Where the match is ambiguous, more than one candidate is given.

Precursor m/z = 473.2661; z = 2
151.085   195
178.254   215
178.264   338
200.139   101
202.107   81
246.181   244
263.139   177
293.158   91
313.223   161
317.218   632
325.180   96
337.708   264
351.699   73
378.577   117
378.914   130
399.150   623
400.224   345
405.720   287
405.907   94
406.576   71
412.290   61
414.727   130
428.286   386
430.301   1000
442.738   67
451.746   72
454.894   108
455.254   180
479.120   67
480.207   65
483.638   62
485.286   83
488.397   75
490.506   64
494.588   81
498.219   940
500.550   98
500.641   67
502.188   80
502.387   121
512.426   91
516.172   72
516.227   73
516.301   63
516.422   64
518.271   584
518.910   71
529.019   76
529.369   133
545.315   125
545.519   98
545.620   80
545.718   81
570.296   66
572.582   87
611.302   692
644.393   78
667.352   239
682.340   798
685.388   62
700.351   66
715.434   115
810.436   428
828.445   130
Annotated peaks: {"246.18": "y2+ +KV", "317.22": "y3+ +A", "430.30": "y4+ +I", "529.37": "y5+ +V", "644.39": "y6+ +D", "715.43": "y7+ +A", "516.23": "b5+", "700.35": "b7+ +IA", "828.45": "b8+ +K", "414.73": "b8++", "412.29": "y4-H2O+", "399.15": "b4-H2O+", "498.22": "b5-H2O+", "611.30": "b6-H2O+", "682.34": "b7-H2O+", "810.44": "b8-H2O+", "405.72": "b8-H2O++", "200.14": "int AK", "313.22": "int IAK"}
Rank 1: ETADVIAKV
Chance of being right: 99%
Molecular formula: C41H72N10O15 | Calculated monoisotopic mass: 944.5179 Da | Explained intensity: 53% | Bond coverage: 7 of 8 | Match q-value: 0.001 | Protein match: Trafficking protein particle complex subunit 3 (TRAPPC3, O43617) | Precursor neutral mass: 944.518 Da | Order not fixed by the main ion series: E1-T2

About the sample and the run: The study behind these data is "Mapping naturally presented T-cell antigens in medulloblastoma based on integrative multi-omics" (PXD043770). The sample is from Homo sapiens. Recorded for this sample: material: brain tumor tissue; clinical group: medulloblastoma; extract: HLA class I immunoprecipitation (W6/32). Protease digestion: not performed. MS instrument: Orbitrap Fusion Lumos | fragmentation: CID.